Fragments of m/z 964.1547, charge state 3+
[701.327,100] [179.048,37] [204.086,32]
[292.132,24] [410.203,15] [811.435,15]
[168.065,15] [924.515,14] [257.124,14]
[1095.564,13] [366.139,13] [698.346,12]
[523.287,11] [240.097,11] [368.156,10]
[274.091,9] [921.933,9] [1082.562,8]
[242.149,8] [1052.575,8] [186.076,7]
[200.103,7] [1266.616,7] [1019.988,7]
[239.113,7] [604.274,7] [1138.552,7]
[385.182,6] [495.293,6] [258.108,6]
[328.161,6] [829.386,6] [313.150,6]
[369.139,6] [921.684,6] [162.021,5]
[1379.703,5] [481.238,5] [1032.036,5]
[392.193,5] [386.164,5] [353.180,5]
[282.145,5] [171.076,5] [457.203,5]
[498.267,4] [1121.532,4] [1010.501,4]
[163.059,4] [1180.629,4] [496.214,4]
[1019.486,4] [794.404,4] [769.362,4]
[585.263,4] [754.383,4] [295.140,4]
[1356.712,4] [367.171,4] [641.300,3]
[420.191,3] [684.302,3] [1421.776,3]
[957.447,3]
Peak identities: y1 179.048, y2 292.132, y3 420.191, y5 604.274, y6 701.327, y7 829.386, y8 957.447, b2 200.103, b3 328.161, b4 457.203, b5 585.263, b6 698.346, b7 811.435, b8 924.515, b9 1052.575, b23²⁺ 1356.712, y6-NH3 684.302, b7-NH3 794.404, int. QE-H2O 240.097, int. QL 242.149, int. QQ 257.124, int. QE 258.108, int. PPS 282.145, int. PSQ-H2O 295.140, int. PSQ 313.150, int. QQE-H2O 368.156, int. QQQ 385.182, int. QQE 386.164, int. QPPS 410.203, int. QLQQ 498.267, int. PPSQL 523.287
Possible identities:
  AQQEQLLLQKQLQQQQQQPPSQLC[Carbamidomethyl], probability 90%
Mods: carbamidomethylation on C24
Calculated mass: 2889.4767 Da
Mass error: -11.9 ppm
Bond coverage: 15 of 23
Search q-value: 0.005
Measured neutral mass: 2889.442 Da
Cleavage: one end was not made by the enzyme
Order not fixed by the main ion series: A1-Q2, K10-Q16, P20-S21

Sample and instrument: Cleavage enzyme: trypsin. Fragmentation: HCD.